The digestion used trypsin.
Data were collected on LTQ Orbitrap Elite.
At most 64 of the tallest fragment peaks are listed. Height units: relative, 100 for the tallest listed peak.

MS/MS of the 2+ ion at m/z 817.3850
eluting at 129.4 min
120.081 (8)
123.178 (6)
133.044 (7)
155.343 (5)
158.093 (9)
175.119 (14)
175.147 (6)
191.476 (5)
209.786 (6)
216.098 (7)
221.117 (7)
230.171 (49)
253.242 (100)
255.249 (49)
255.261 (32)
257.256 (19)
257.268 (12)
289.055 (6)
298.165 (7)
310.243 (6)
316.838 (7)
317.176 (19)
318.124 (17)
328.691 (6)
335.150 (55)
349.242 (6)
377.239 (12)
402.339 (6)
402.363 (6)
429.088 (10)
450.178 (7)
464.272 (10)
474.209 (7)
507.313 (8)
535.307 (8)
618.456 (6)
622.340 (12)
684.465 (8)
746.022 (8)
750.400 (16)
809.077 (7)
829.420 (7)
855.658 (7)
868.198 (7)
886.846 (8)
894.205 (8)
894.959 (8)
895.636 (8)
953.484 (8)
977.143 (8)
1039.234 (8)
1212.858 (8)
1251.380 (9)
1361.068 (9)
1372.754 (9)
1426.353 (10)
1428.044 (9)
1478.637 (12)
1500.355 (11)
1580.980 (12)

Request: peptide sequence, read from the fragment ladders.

The 2+ precursor ion, m/z 817.3850, has neutral mass 1632.755 Da.

The y series is read from the C-terminus and starts from water plus a proton (19.018):
y1 175.119: +156.101 = R
y2 335.150: +160.031 = C(+57.02)
y3 450.178: +115.028 = D
Gap between the last y ion and the whole peptide (MH+): 1183.58 = a stretch of undetermined residues

b series read N-terminus first; origin at a proton (1.007):
b1 377.239: +376.232 = F with the terminal +229.16
b2 464.272: +87.033 = S
b3 535.307: +71.035 = A
b4 622.340: +87.033 = S
b5 750.400: +128.060 = Q

Across the two ladders, b 750.400 to the complement of y 450.178: 434.19 = a stretch of undetermined residues

Result: [+229.1629]-FSASQ{434.19}DC[+57.0215]R, incomplete where a mass is shown.

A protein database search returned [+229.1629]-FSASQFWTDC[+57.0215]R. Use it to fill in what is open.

434.19 Da is FWT, whose residues add up to 434.195.
The peptide's calculated mass is 1632.756 Da.

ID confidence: very strong, 99%
Fragment ions: y1 175.119; y2 335.150; y3 450.178; b1 377.239; b2 464.272; b3 535.307; b4 622.340; b5 750.400; y1-NH3 158.093; y2-NH3 318.124; a1 349.242; a3 507.313; imm F 120.081; imm C(cam) 133.044; tag ion 230.171